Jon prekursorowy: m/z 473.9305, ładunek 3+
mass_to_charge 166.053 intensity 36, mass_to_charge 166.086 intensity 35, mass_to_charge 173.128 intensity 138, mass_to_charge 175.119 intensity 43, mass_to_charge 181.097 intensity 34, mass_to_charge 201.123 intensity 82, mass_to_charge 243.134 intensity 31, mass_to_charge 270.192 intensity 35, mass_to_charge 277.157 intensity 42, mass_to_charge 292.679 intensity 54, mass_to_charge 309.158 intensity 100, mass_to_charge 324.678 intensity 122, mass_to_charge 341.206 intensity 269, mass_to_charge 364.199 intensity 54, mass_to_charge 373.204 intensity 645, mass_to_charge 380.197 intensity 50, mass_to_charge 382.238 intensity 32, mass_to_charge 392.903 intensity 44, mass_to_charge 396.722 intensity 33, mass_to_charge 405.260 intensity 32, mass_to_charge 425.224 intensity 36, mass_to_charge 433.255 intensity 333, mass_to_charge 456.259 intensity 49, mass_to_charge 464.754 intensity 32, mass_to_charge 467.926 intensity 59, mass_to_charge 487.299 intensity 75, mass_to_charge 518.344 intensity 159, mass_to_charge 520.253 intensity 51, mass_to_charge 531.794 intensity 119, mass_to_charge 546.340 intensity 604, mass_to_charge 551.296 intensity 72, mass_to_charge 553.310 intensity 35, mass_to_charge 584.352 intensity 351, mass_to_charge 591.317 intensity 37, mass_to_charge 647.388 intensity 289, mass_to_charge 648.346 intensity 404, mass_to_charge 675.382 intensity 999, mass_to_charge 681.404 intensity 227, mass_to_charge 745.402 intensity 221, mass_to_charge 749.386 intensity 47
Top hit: RIYLEPPTM(ox)RK
Probability correct: 99%
Calculated monoisotopic mass: 1418.7704 Da | Error: -0.5 ppm | Share of listed intensity explained: 83% | Cleavages seen: 6 of 10 | Source protein: Golgi phosphoprotein 3-like (GOLPH3L, Q9H4A5) | Taxon: Homo sapiens | Observed mass: 1418.770 Da | Residues whose order the peaks leave open: R1-I2, T8-K11
Labelled peaks: 551.30 (y4); 648.35 (y5); 324.68 (y5²⁺); 745.40 (y6); 373.20 (y6²⁺); 270.19 (b2); 433.26 (b3); 546.34 (b4); 675.38 (b5); 487.30 (y4-CH4SO); 584.35 (y5-CH4SO); 292.68 (y5-CH4SO²⁺); 681.40 (y6-CH4SO); 341.21 (y6-CH4SO²⁺); 364.20 (y6-H2O²⁺); 405.26 (a3); 518.34 (a4); 647.39 (a5); 467.93 (prec-H2O³⁺); 243.13 (int. LE); 277.16 (int. IY)

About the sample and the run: Origin (species): Homo sapiens. The sample: strain: LP-1; material: cell line MHC class I immunopeptides; extract: 35% acetonitrile C18 elution. Undigested sample; no protease applied. Mass spectrometer: Q Exactive. Fragmentation method: HCD.